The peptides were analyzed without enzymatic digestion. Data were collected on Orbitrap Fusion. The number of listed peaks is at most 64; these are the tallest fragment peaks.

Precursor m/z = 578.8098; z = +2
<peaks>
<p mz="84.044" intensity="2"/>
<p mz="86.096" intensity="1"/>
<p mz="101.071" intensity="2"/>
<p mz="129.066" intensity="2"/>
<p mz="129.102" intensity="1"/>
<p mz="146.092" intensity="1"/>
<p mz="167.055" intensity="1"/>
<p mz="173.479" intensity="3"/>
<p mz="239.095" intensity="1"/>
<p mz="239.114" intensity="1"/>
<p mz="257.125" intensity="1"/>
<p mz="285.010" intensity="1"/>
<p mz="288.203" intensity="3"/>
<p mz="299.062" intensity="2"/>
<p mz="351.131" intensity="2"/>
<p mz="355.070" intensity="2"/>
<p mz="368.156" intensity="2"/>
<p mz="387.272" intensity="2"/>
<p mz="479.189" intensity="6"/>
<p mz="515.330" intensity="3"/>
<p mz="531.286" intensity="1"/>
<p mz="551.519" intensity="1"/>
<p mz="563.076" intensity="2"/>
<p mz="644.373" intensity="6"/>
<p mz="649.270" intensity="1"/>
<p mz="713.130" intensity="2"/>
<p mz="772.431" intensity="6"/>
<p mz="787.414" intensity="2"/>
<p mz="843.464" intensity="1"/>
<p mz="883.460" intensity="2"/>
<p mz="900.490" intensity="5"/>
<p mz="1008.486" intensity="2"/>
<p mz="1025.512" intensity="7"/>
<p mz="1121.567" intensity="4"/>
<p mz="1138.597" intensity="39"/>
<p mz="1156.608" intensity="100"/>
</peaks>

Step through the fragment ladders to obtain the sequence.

Precursor m/z 578.8098 at 2+ works out to 1155.605 Da neutral mass.

Starting from water plus a proton (19.018), the y series reads from the C-terminus:
y2 288.203: +269.185 = a gap that could be L/I + R
y3 387.272: +99.069 = V
y4 515.330: +128.058 = Q
y5 644.373: +129.043 = E
y6 772.431: +128.058 = Q
y7 900.490: +128.059 = Q
Subtracting the last y ion from MH+: 256.12 = possibly Q + Q

b-ion series, N-terminus onward, starting at 1.007 (a proton):
b2 257.125: +256.118 = possibly Q + Q
b? 1025.512: +768.387 = a gap of unknown composition
Last b ion to whole peptide (MH+, less water): 113.09 = L/I

The complement of y 288.203 lies 156.10 from b 1025.512: R

Combined: <gap 256.118>QQEQVRL. These steps give only the mass of each gap. L is written for L/I.

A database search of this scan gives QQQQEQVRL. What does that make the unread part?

256.118 Da is QQ, whose residues add up to 256.117.
Total: 1155.600 Da calculated, 1155.605 Da from the precursor.

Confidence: 99%
Ion assignments: imm(E-H2O) at 84.044; imm(L/I) at 86.096; a1 at 101.071; b2-H2O at 239.114; b2 at 257.125; y2 at 288.203; b3-NH3 at 368.156; y3 at 387.272; y4 at 515.330; y5 at 644.373; y6 at 772.431; y7-NH3 at 883.460; y7 at 900.490; b8-NH3 at 1008.486; b8 at 1025.512; precursor at 1156.608